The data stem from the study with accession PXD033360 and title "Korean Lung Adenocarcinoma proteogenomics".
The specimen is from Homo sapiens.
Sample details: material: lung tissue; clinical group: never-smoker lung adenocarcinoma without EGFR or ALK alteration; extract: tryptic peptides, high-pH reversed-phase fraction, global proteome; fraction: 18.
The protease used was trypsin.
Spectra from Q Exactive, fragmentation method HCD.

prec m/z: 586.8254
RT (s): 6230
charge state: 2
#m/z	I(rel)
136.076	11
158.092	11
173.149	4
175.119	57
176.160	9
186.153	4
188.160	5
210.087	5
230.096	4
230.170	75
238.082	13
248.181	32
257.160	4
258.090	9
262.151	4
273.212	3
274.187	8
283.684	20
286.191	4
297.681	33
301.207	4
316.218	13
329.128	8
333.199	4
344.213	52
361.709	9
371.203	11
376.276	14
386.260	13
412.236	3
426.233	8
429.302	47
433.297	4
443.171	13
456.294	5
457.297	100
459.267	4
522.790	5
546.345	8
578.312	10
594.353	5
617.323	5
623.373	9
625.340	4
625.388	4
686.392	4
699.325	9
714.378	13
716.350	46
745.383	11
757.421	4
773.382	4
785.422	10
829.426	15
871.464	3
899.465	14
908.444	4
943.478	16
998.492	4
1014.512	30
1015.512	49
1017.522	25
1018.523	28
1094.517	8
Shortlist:
- [TMT6plex]-NLPC[Carbamidomethyl]ANVR (very high)
Modified residues: a TMT 6/10/11-plex tag on the N-terminus and carbamidomethylation on C4 | Precursor error: +2.4 ppm | Intensity explained: 55% | Cleavages seen: 6 of 7 | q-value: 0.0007 | Observed mass: 1171.636 Da
Peaks accounted for: 457.297 = b2; 230.170 = intact tag; 175.119 = y1; 344.213 = b1; 429.302 = a2; 716.350 = y6; 829.426 = y7; 899.465 = b6; 443.171 = int(PC[Carbamidomethyl]AN); 714.378 = b4; 316.218 = a1; 371.203 = y3-NH3; 158.092 = y1-NH3; 578.312 = precursor-NH3 2+; 785.422 = b5; 699.325 = y6-NH3; 258.090 = int(PC[Carbamidomethyl]); 329.128 = int(PC[Carbamidomethyl]A); 274.187 = y2; 257.160 = y2-NH3; 230.096 = int(PC[Carbamidomethyl]-CO); 757.421 = a5; 459.267 = y4; 871.464 = a6